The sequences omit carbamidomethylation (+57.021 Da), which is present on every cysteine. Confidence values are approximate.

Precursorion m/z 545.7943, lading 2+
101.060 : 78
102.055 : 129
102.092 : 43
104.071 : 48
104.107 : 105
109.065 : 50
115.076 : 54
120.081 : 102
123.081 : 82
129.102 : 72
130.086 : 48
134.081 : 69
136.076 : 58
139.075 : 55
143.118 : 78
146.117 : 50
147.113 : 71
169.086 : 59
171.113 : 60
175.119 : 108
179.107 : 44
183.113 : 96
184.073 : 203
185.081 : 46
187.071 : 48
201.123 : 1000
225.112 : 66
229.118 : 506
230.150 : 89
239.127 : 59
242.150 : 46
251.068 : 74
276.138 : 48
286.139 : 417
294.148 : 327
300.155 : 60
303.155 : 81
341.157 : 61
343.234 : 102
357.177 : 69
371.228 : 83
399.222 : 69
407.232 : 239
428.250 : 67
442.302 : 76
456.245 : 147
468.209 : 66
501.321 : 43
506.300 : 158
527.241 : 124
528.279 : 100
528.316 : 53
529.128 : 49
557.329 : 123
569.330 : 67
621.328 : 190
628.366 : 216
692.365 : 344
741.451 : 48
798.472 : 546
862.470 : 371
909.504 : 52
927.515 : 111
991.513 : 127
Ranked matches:
  VEGLADVIM(+15.99)K: 0.99
Precursor mass error: +0.0 ppm
Intensity explained: 70%
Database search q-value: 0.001
Assignments:
a2+	201.123
y8-CH4SO+	798.472
b2+	229.118
b3+	286.139
y8+	862.470
y6+	692.365
y2+	294.148
y3+	407.232
y6-CH4SO+	628.366
y5+	621.328
y4+	506.300
Imm-E	102.055
y9+	991.513
y5-CH4SO+	557.329
y9-CH4SO+	927.515
y3-CH4SO+	343.234
y2-CH4SO+	230.150
a4+	371.228
internal GL-CO	143.118
y4-CH4SO+	442.302
y1-H2O+	129.102
y1+	147.113
internal GLAD	357.177
b4+	399.222
internal EGL	300.155
internal GL	171.113
y1-NH3+	130.086
internal EG	187.071
y2-H2O+	276.138
y7-CH4SO+	741.451
internal GLA	242.150

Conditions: Conditions of this sample: material: paint reconstruction (mock-up). Enzyme: trypsin. Precursor fragmentation: HCD.